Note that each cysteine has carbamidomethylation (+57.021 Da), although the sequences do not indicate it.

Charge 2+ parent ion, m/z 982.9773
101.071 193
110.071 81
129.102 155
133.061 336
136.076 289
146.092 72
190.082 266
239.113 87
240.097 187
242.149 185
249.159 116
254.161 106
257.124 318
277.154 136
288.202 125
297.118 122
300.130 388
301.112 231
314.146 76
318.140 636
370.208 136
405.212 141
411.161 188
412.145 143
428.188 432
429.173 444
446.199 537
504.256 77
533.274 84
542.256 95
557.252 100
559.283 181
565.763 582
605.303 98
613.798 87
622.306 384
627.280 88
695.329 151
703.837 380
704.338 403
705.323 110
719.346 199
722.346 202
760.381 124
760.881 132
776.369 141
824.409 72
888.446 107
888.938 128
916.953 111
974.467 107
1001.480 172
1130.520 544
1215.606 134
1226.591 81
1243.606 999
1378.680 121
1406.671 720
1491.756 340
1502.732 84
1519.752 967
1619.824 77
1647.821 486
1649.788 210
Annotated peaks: 101.071 imm Q | 133.061 y1 | 136.076 imm Y | 190.082 y2 | 242.149 int. IQ | 249.159 int. IY-CO | 254.161 b2 | 257.124 int. QQ | 277.154 int. IY | 300.130 y3-H2O | 301.112 y3-NH3 | 314.146 int. QQG | 318.140 y3 | 370.208 int. IQQ | 405.212 int. YIQ | 428.188 y4-H2O | 429.173 y4-NH3 | 446.199 y4 | 504.256 b4 | 533.274 int. YIQQ | 542.256 y5-NH3 | 557.252 b10-NH3^2 | 559.283 y5 | 565.763 b10^2 | 605.303 b5 | 613.798 b11-NH3^2 | 622.306 b11^2 | 695.329 b12-NH3^2 | 703.837 b12^2 | 704.338 b12^2 13C | 705.323 y6-NH3 | 719.346 b6 | 722.346 y6 | 760.381 b13^2 | 760.881 b13^2 13C | 776.369 b7 | 824.409 b14^2 | 888.446 b15^2 | 916.953 b16^2 | 974.467 precursor-NH3^2 | 1001.480 b9 | 1130.520 b10 | 1215.606 a11 | 1243.606 b11 | 1378.680 a12 | 1406.671 b12 | 1491.756 a13 | 1502.732 b13-NH3 | 1519.752 b13 | 1619.824 a14 | 1647.821 b14
Potential peptides:
#1 RPSYTNGPQEIYIQQGN, secure
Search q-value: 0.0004
Measured neutral mass: 1963.940 Da
Specificity: one end was not made by the enzyme
Order taken from the database: R1-P2, S3-Y4, P8-Q9

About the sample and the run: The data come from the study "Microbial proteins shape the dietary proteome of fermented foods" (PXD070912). Metaproteomic survey of 17 fermented foods, each analysed in triplicate, to measure how much microbial protein contributes to the food proteome. This subset holds three tempeh runs. Conditions of this sample: material: tempeh; extract: SDS lysate, S-Trap tryptic peptides. Cleavage enzyme: trypsin. Spectra were recorded on Orbitrap Exploris 480 using HCD fragmentation.